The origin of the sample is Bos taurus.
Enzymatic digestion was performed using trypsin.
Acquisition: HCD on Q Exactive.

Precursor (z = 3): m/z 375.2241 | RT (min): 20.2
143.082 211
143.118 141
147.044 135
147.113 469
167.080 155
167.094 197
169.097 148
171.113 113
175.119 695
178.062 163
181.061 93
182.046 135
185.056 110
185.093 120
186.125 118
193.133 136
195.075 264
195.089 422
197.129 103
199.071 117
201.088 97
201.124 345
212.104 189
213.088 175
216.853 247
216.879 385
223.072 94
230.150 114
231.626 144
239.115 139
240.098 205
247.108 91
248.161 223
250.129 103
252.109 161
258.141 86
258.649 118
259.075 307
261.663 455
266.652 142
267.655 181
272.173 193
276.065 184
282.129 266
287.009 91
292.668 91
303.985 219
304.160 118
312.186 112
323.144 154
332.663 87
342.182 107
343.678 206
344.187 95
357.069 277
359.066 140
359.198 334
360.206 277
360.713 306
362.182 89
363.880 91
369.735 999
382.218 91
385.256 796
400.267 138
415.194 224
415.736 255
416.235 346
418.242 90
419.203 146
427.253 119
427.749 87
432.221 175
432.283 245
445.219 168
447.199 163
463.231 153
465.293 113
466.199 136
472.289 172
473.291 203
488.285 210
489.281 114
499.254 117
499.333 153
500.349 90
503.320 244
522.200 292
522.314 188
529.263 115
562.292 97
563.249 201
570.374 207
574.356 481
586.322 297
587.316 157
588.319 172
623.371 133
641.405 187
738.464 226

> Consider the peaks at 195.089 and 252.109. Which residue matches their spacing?
The gap equals 57.020 and corresponds to glycine (G), which has a residue mass of 57.021.

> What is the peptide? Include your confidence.
GHGAKVAAALTK (secure)

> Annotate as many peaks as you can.
147.113 -> y1; 167.094 -> a2; 195.089 -> b2; 230.150 -> y2-H2O; 248.161 -> y2; 252.109 -> b3; 266.652 -> b6-H2O^2+; 323.144 -> b4; 382.218 -> b9^2+; 432.283 -> y4; 465.293 -> y10^2+; 489.281 -> b11^2+; 503.320 -> y5; 574.356 -> y6
Probably co-isolated: AAEDPAAVKPR (3+, m/z 375.54): 143.082 -> b2; 175.119 -> y1; 272.173 -> y2; 400.267 -> y3; 499.333 -> y4; 570.374 -> y5; 738.464 -> y7